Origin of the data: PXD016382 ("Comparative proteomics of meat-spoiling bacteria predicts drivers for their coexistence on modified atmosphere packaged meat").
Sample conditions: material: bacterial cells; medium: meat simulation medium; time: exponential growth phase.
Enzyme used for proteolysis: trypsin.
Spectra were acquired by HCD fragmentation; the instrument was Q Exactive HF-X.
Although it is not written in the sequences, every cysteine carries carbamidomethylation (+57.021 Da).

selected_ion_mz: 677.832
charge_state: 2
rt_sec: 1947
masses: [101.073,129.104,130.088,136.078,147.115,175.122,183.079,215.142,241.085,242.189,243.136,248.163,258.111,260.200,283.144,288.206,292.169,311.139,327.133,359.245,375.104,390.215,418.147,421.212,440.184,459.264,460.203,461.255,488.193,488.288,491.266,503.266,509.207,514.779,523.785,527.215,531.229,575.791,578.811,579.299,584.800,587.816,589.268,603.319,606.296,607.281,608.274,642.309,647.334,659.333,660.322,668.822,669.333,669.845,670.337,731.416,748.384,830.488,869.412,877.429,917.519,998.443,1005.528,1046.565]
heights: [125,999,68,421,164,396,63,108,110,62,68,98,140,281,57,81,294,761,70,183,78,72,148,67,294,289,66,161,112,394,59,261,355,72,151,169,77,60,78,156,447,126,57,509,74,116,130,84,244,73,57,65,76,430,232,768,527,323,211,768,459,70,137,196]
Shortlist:
1. ADYKETWANTR: very strong
Modified residues: none; Formula: C59H87N17O20; Monoisotopic mass: 1353.6313 Da; Share of listed intensity explained: 28%; Bonds covered: 9 of 10; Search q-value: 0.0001; Measured neutral mass: 1353.649 Da; Stretches of unproven order: N9-T10
Peak assignments: y1 (175.122), y3 (390.215), y4 (461.255), y5 (647.334), y6 (748.384), y7 (877.429), y8 (1005.528), y8++ (503.266), y9++ (584.800), y10++ (642.309), b5 (607.281), y9-H2O++ (575.791), b5-H2O (589.268), p-H2O++ (668.822), int(YKE) (421.212), imm Y (136.078)